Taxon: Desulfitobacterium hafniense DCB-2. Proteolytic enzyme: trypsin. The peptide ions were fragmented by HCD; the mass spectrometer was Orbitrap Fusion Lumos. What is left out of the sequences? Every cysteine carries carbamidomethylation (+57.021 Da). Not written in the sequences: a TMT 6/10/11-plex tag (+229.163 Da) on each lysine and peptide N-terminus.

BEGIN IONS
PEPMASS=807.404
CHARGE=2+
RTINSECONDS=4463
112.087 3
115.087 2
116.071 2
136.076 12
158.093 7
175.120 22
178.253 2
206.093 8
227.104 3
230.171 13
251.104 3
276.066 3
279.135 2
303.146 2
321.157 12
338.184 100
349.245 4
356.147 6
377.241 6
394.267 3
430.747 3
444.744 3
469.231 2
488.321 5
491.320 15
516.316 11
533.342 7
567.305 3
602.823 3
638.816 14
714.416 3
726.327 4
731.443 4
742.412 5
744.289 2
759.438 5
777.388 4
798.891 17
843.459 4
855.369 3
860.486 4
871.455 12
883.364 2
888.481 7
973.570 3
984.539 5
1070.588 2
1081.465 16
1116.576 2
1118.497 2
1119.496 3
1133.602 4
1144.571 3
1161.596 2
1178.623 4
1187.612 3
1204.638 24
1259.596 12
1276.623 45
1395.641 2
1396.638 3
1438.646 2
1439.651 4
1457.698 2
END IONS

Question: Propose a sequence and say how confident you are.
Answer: FRPEELCDYR
Chance of being right: 99%

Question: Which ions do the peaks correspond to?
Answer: 338.184 is y2; 1276.623 is b8; 175.120 is y1; 798.891 is precursor-NH3^2; 1081.465 is y8; 638.816 is b8^2; 230.171 is intact tag; 321.157 is y2-NH3; 871.455 is b5-NH3; 136.076 is imm Y; 1259.596 is b8-NH3; 516.316 is b2-NH3; 533.342 is b2; 158.093 is y1-NH3; 888.481 is b5; 377.241 is b1; 356.147 is int. PEE; 742.412 is b4-NH3; 984.539 is b6-NH3; 759.438 is b4; 349.245 is a1; 860.486 is a5; 726.327 is y5; 1133.602 is a7; 731.443 is a4; 855.369 is y6; 227.104 is int. PE; 276.066 is int. CD; 112.087 is imm R-NH3; 444.744 is b5^2; 1144.571 is b7-NH3; 1161.596 is b7; 744.289 is int. PEELCD; 469.231 is int. PEEL

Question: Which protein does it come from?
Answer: Nucleoside diphosphate kinase (ndk, B8FZD1), residues 131 to 140.